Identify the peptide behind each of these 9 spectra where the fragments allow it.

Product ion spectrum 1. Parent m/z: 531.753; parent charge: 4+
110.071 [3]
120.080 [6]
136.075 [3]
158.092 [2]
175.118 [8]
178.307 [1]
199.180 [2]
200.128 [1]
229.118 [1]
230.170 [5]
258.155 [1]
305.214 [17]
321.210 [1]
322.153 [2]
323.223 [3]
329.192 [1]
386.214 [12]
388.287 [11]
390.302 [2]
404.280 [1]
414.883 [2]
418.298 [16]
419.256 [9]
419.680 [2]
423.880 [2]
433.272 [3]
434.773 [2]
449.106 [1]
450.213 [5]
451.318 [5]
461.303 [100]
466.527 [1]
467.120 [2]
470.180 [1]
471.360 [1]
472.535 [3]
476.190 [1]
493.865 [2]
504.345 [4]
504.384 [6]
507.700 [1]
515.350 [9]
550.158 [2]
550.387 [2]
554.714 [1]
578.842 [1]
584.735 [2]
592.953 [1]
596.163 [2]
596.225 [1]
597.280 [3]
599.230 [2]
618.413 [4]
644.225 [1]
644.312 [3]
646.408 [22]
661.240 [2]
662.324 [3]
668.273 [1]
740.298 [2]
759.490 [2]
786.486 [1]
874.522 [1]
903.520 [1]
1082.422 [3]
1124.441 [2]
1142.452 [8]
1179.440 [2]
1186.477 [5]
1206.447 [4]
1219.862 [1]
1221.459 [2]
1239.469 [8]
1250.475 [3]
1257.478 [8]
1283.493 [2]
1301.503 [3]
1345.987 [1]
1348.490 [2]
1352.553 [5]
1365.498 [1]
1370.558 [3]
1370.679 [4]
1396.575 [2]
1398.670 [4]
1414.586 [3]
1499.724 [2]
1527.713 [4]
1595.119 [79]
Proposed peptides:
1. (tmtpro)-LDILDTAGQEEFGAM(ox)R, carrying a calcium ion in place of two protons (+37.947 Da) at an undetermined site | probable
Peak identities:
175.12,y1 +R
322.15,y2 +M(ox)
450.21,y4 +GA
597.28,y5 +F
1250.48,y11
1365.50,y12 +D
418.30,b1 +(tmtpro)-L
646.41,b3 +DI
759.49,b4 +L
874.52,b5 +D
1398.67,b10
1527.71,b11 +E
158.09,y1-NH3
258.16,y2-CH4SO
329.19,y3-CH4SO
386.21,y4-CH4SO
662.32,y6-CH4SO
1186.48,y11-CH4SO
1301.50,y12-CH4SO
1414.59,y13-CH4SO
390.30,a1
618.41,a3
1370.68,a10
1499.72,a11
120.08,imm(F)
305.21,whole tag

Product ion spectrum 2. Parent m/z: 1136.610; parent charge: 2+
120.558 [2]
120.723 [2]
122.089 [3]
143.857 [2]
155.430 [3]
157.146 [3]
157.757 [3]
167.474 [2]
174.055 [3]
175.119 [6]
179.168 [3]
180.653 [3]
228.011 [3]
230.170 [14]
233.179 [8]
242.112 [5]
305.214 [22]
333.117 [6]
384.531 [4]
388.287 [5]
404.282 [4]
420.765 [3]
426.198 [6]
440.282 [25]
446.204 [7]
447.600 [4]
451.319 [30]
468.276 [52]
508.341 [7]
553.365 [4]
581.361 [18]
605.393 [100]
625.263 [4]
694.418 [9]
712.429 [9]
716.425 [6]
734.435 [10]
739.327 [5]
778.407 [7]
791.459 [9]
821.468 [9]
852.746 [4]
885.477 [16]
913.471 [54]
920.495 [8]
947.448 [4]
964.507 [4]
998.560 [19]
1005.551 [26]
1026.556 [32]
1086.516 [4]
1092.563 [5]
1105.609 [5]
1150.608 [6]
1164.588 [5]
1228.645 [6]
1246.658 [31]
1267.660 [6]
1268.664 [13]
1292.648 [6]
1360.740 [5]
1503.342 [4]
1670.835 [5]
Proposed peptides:
1. (tmtpro)-YLNW(diox)LPGSPSSEPGK(tmtpro) | probable
Explained intensity: 71% | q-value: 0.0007 | Protein match: Macrophage mannose receptor 1 (Mrc1, Q61830) | Species: Mus musculus
Peak identities:
451.32,y1 +K(tmtpro)
508.34,y2 +G
605.39,y3 +P
734.44,y4 +E
821.47,y5 +S
1005.55,y7 +PS
1246.66,y10 +PGS
468.28,b1 +(tmtpro)-Y
581.36,b2 +L
913.47,b4 +NW(diox)
1026.56,b5 +L
1267.66,b8 +PGS
716.43,y4-H2O
1228.65,y10-H2O
440.28,a1
553.37,a2
885.48,a4
998.56,a5
242.11,int(PGS)
333.12,int(NW(diox))
426.20,int(PGSPS)
446.20,int(LNW(diox))
305.21,whole tag

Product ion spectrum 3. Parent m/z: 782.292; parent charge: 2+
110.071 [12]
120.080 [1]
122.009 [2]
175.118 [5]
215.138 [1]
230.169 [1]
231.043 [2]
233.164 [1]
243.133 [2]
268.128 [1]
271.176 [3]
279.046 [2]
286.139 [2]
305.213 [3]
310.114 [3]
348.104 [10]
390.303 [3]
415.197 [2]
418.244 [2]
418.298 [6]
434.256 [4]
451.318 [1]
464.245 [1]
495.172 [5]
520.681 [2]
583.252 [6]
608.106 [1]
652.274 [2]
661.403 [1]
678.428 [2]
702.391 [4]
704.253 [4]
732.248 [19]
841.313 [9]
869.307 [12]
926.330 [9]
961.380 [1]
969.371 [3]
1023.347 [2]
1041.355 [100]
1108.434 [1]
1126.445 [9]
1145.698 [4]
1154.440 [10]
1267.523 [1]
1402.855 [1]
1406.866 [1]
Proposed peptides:
1. [+304.2071]-EC[+45.9877]C[+45.9877]HGDLLEC[+45.9877] | probable
Peak identities:
434.26,b1 +[+304.2071]-E
583.25,b2 +C[+45.9877]
732.25,b3 +C[+45.9877]
869.31,b4 +H
926.33,b5 +G
1041.36,b6 +D
1154.44,b7 +L
1267.52,b8 +L
279.05,y2-H2O
1023.35,b6-H2O
704.25,a3
841.31,a4
1126.45,a7
215.14,int(LE-CO)
243.13,int(LE)
286.14,int(GDL)
310.11,int(HGD)
110.07,imm(H)
305.21,whole tag

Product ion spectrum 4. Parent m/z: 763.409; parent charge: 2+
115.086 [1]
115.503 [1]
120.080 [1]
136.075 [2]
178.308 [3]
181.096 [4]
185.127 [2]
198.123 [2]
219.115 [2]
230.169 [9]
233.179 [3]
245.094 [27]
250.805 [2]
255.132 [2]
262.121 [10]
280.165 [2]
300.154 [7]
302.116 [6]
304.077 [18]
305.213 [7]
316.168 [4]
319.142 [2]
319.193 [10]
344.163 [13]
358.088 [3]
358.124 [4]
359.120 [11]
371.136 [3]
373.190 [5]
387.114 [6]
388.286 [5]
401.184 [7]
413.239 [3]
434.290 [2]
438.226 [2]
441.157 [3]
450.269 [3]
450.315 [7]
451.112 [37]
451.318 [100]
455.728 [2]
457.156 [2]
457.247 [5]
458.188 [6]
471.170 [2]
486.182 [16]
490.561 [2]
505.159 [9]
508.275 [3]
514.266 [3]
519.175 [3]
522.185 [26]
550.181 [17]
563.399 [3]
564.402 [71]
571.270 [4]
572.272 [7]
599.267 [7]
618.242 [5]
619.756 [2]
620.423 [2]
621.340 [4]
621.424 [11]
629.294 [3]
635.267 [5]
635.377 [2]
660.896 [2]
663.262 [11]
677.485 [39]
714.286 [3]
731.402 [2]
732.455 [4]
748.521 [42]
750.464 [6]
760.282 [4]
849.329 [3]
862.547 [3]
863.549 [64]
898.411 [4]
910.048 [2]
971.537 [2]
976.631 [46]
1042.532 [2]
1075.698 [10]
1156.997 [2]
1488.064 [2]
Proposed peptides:
1. C[+45.9877]GPM[+15.9949]VLDALIK[+304.2071] | probable
Protein match: Succinate dehydrogenase [ubiquinone] iron-sulfur subunit, mitochondrial (Sdhb, Q9CQA3) | Species: Mus musculus
Peak identities:
451.32,y1 +K[+304.2071]
564.40,y2 +I
677.49,y3 +L
748.52,y4 +A
863.55,y5 +D
976.63,y6 +L
1075.70,y7 +V
304.08,b3 +C[+45.9877]GP
451.11,b4 +M[+15.9949]
550.18,b5 +V
663.26,b6 +L
849.33,b8 +DA
434.29,y1-NH3
387.11,b4-CH4SO
486.18,b5-CH4SO
599.27,b6-CH4SO
760.28,b7-H2O
898.41,b9-CH4SO
522.19,a5
635.27,a6
185.13,int(AL)
245.09,int(PM[+15.9949])
300.15,int(LDA)
302.12,int(GPM[+15.9949])
344.16,int(PM[+15.9949]V)
401.18,int(GPM[+15.9949]V)
413.24,int(LDAL)
457.25,int(PM[+15.9949]VL)
572.27,int(PM[+15.9949]VLD)
305.21,whole tag

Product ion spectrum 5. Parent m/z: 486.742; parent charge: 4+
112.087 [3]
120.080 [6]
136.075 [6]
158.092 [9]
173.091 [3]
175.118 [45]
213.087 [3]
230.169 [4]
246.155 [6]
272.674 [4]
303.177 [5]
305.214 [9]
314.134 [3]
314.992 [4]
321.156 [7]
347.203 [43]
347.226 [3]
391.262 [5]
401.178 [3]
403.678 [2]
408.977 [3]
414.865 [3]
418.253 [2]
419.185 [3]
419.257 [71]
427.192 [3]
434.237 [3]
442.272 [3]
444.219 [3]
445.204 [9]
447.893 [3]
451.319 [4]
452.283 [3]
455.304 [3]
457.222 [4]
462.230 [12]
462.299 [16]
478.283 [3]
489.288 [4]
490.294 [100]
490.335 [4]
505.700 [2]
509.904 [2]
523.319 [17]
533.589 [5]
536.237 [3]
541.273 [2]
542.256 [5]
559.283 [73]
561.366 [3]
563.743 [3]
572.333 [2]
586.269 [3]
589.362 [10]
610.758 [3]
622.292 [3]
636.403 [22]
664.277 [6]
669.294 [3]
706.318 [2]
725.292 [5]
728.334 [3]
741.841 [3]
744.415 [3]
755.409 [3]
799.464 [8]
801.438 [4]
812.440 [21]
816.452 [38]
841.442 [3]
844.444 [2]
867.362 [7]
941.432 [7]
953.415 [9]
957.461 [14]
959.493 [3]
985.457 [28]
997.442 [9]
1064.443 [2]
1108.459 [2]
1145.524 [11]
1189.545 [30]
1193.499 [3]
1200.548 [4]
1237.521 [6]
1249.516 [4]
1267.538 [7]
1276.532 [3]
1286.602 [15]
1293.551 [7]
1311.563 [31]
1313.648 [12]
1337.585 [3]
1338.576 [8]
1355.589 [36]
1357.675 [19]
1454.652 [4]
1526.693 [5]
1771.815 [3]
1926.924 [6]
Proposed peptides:
1. (tmtpro)-NAVTQEFGPVPDTAR plus a calcium ion in place of two protons (+37.947 Da), site not determined | probable
Protein match: Aconitate hydratase, mitochondrial (Aco2, Q99KI0) | Species: Mus musculus
Peak identities:
175.12,y1 +R
246.16,y2 +A
347.20,y3 +T
462.23,y4 +D
559.28,y5 +P
755.41,y7 +PV
959.49,y9 +FG
563.74,y10²⁺ +E(ca)
1355.59,y12 +TQ
1454.65,y13 +V
419.26,b1 +(tmtpro)-N
490.29,b2 +A
589.36,b3 +V
985.46,b6 +TQE(ca)
1189.55,b8 +FG
1286.60,b9 +P
158.09,y1-NH3
444.22,y4-H2O
445.20,y4-NH3
541.27,y5-H2O
542.26,y5-NH3
1237.52,y11-NH3
1337.59,y12-H2O
669.29,y12-H2O²⁺
572.33,b3-NH3
801.44,b5-NH3
391.26,a1
462.30,a2
561.37,a3
957.46,a6
173.09,int(TA)
213.09,int(PD)
314.13,int(PDT)
112.09,imm(R-NH3)
120.08,imm(F)
305.21,whole tag

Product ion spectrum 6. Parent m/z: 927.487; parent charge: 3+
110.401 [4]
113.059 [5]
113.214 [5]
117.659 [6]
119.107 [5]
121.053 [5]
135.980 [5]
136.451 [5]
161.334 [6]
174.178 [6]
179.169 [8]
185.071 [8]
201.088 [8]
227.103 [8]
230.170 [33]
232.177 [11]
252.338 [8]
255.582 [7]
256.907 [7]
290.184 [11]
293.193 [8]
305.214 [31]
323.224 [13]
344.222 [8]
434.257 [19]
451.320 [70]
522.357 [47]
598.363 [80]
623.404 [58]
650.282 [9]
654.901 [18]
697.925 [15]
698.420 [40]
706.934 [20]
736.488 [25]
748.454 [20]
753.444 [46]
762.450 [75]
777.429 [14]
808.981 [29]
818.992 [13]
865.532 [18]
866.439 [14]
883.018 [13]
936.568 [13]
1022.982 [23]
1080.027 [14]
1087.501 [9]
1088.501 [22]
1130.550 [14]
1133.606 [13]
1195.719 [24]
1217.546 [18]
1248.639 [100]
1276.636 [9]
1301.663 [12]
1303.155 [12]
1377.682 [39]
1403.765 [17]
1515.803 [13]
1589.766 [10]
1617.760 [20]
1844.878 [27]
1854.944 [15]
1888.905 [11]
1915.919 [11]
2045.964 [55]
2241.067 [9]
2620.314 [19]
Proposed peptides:
1. (tmtpro)-ELTERAEDEEE(-h2o)INAELTAK(tmtpro) | uncertain
2. (tmtpro)-ELTERAEDEE(-h2o)EINAELTAK(tmtpro) | uncertain
These differ only in where the modification sits.
Protein match: Myosin-4 (Myh4, Q5SX39) | Species: Mus musculus
Peak identities, assuming the first:
451.32,y1 +K(tmtpro)
522.36,y2 +A
623.40,y3 +T
736.49,y4 +L
865.53,y5 +E
936.57,y6 +A
1403.77,y10
434.26,b1 +(tmtpro)-E
777.43,b4 +LTE
1133.61,b7 +RAE
1248.64,b8 +D
1377.68,b9 +E
1617.76,b11 +EE(-h2o)
1844.88,b13 +IN
1915.92,b14 +A
1022.98,b15²⁺ +E
2241.07,b17-H2O
1589.77,a11
305.21,whole tag

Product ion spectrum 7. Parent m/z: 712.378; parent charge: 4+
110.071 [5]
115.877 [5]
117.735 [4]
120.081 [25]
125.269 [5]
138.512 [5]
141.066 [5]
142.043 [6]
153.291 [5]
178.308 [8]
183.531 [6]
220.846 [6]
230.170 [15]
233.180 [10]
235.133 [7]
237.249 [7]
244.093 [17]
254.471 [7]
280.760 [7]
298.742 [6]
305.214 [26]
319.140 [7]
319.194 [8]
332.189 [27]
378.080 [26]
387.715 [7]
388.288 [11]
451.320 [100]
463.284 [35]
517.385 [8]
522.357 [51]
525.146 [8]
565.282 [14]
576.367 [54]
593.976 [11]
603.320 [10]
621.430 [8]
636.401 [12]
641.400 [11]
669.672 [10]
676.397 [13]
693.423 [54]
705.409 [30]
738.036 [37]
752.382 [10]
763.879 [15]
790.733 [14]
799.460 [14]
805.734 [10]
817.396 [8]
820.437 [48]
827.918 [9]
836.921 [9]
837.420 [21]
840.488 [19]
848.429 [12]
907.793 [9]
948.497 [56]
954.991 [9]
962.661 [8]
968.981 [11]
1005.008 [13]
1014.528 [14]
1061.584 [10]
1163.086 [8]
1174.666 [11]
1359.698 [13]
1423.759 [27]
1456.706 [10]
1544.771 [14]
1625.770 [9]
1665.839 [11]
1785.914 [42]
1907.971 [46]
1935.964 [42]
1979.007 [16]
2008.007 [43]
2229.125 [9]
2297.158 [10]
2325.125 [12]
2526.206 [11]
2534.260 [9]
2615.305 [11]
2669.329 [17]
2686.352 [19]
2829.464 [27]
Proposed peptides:
1. (tmtpro)-GTLEDQIIQANPALEAFGNAK(tmtpro) plus a calcium ion in place of two protons (+37.947 Da), site not determined | probable
Peak identities:
451.32,y1 +K(tmtpro)
522.36,y2 +A
636.40,y3 +N
693.42,y4 +G
840.49,y5 +F
1359.70,y10
1544.77,y12 +AN
836.92,y13²⁺ +Q
1785.91,y14 +I
463.28,b2 +(tmtpro)-GT
576.37,b3 +L
705.41,b4 +E
820.44,b5 +D
948.50,b6 +Q
1061.58,b7 +I
1174.67,b8 +I
1935.96,b15
2325.13,b19
676.40,y4-NH3
1456.71,y11-NH3
763.88,y12-H2O²⁺
827.92,y13-H2O²⁺
1907.97,a15
244.09,int(DQ)
319.14,int(FGN)
120.08,imm(F)
305.21,whole tag

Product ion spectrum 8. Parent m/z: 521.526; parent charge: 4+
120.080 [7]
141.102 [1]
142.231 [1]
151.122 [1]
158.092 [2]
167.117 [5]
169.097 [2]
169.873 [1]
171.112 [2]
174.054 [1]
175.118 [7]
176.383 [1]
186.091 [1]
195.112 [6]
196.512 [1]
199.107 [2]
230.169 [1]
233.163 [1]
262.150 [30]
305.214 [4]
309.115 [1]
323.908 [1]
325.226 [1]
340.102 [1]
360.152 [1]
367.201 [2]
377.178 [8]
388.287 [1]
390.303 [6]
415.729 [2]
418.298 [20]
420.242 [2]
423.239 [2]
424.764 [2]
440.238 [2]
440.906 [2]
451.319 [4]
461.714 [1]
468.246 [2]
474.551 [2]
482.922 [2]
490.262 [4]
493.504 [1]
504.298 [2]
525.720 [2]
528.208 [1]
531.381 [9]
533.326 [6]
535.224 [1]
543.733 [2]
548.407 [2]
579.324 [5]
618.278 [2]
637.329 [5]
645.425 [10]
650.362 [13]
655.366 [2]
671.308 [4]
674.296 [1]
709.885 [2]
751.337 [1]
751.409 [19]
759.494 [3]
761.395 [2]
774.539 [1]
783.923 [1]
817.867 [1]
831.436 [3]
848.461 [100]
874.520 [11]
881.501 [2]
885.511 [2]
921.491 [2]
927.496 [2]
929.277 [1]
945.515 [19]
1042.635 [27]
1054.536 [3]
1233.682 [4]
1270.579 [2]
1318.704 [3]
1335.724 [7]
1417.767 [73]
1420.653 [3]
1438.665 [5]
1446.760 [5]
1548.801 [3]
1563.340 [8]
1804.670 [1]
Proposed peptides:
1. (tmtpro)-ILNPAAIPEGQFIDSR + a calcium ion in place of two protons (+37.947 Da) (site open) | probable
Peak identities:
175.12,y1 +R
262.15,y2 +S
377.18,y3 +D
490.26,y4 +I
637.33,y5 +F
543.73,y9²⁺
1270.58,y11 +AI
671.31,y12²⁺ +A
1438.67,y13 +P
418.30,b1 +(tmtpro)-I
531.38,b2 +L
645.43,b3 +N
1318.70,b10
1446.76,b11 +Q
158.09,y1-NH3
360.15,y3-NH3
1420.65,y13-H2O
390.30,a1
120.08,imm(F)
305.21,whole tag

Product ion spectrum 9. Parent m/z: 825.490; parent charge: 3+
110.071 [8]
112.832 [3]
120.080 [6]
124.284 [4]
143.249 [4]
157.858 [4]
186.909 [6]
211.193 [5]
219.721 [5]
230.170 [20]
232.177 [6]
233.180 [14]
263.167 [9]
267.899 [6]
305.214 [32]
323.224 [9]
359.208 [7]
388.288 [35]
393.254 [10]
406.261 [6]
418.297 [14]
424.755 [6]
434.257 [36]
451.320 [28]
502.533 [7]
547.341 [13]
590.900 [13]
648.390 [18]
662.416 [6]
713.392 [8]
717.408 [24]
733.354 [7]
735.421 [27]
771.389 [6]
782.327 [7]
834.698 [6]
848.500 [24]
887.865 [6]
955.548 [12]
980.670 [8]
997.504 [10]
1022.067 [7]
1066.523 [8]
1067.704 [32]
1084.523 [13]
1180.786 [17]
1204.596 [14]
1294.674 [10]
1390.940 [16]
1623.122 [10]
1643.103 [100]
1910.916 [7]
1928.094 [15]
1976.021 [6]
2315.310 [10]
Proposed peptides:
1. [+304.2071]-ELTSIC[+45.9877]SPIISK[+304.2071]PK[+304.2071] | probable
Protein match: Heat shock 70 kDa protein 4 (Hspa4, Q61316) | Species: Mus musculus
Peak identities:
451.32,y1 +K[+304.2071]
980.67,y3 +K[+304.2071]P
1067.70,y4 +S
1180.79,y5 +I
590.90,y5²⁺
1390.94,y7 +PI
1928.09,y12
434.26,b1 +[+304.2071]-E
547.34,b2 +L
648.39,b3 +T
735.42,b4 +S
848.50,b5 +I
997.50,b6 +C[+45.9877]
1084.52,b7 +S
1294.67,b9 +PI
717.41,b4-H2O
1066.52,b7-H2O
955.55,b12-NH3²⁺
406.26,a1
305.21,whole tag

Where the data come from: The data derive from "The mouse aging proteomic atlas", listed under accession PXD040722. Biological source: Mus musculus. Protease: trypsin. The mass spectrometer was Orbitrap Fusion Lumos.